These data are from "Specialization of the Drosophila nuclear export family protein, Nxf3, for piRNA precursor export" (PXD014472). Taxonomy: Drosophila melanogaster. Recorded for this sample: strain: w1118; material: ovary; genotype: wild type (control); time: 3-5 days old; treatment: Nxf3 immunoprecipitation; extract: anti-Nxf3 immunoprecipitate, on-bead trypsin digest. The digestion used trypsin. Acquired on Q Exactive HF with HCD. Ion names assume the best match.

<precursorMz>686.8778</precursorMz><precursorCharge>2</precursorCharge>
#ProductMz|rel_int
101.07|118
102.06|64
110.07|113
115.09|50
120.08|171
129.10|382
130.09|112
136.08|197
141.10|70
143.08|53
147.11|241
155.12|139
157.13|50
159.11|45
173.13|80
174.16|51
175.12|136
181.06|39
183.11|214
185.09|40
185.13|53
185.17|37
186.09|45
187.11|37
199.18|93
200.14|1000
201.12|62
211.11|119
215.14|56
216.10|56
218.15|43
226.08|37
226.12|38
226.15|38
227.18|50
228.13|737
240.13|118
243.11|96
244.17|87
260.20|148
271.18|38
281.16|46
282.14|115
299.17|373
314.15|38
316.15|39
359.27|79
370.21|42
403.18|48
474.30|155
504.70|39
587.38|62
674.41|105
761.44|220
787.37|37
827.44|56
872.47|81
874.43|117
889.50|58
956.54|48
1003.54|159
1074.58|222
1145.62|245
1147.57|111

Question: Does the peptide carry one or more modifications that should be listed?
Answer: No modifications to list.

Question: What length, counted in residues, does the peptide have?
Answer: Its length is 13 residues.

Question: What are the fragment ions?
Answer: {"101.07": "imm. Q", "115.09": "internal AA-28", "129.10": "y1-18", "130.09": "y1-17", "143.08": "internal AA", "147.11": "y1", "157.13": "internal LA-28", "173.13": "internal SI-28", "183.11": "internal SI-18", "185.13": "internal LA", "186.09": "internal AN", "200.14": "a2", "201.12": "internal SI", "211.11": "b2-17", "216.10": "internal QS", "228.13": "b2", "243.11": "internal NQ", "260.20": "y2", "271.18": "a3", "281.16": "b3-18", "282.14": "b3-17", "299.17": "b3", "314.15": "internal ANQ", "316.15": "internal SID", "359.27": "y3", "370.21": "b4", "403.18": "internal SSID", "474.30": "y4", "587.38": "y5", "674.41": "y6", "761.44": "y7", "872.47": "y8-17", "889.50": "y8", "1003.54": "y9", "1074.58": "y10", "1145.62": "y11"}

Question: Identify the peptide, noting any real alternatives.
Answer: NLAANQSSIDVLK
Confidence: 99%

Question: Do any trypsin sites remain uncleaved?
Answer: The peptide contains none.